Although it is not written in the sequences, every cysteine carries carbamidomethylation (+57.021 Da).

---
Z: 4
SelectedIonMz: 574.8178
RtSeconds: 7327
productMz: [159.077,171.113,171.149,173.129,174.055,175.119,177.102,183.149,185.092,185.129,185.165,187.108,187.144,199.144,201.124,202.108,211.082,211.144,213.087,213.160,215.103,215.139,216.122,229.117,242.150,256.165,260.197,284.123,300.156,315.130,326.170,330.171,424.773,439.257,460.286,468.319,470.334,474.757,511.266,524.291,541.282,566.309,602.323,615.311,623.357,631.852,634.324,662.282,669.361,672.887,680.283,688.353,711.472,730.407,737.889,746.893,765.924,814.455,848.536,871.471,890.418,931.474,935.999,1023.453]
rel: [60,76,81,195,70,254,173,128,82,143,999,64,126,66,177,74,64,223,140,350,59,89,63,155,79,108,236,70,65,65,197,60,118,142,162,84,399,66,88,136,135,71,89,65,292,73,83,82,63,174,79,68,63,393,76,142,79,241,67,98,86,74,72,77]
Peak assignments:
| m/z | ion |
|---|---|
| 175.12 | y1 +R |
| 634.32 | y5 |
| 474.76 | y8++ +SAR |
| 524.29 | y9++ +V |
| 623.36 | y11++ +VV |
| 672.89 | y12++ +V |
| 730.41 | y13++ +D |
| 765.92 | y14++ +A |
| 814.46 | y15++ +P |
| 871.47 | y16++ +N |
| 936.00 | y17++ +E |
| 185.13 | b2 +AI |
| 256.17 | b3 +A |
| 669.36 | b7 |
| 931.47 | y8-NH3 |
| 242.15 | int AAV |
| 284.12 | int PAD |
| 300.16 | int AVE |
Assignment: AIAAVENPADVVVVSARPYAQR [near certain, 99%]
PTMs: none
Molecular formula: C101H166N30O31
Cleavages seen: 13 of 21
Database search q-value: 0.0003
From protein: Small ribosomal subunit protein uS2 (rps-0, P46769)
Organism: Caenorhabditis elegans
Stretches of unproven order: A1-I2, A4-V5, S15-R17, P18-Q21

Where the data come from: Species listed for the study: Caenorhabditis elegans and Homo sapiens. The protein sample was treated with trypsin for digestion. Spectra were acquired by HCD fragmentation; the instrument was Q Exactive HF.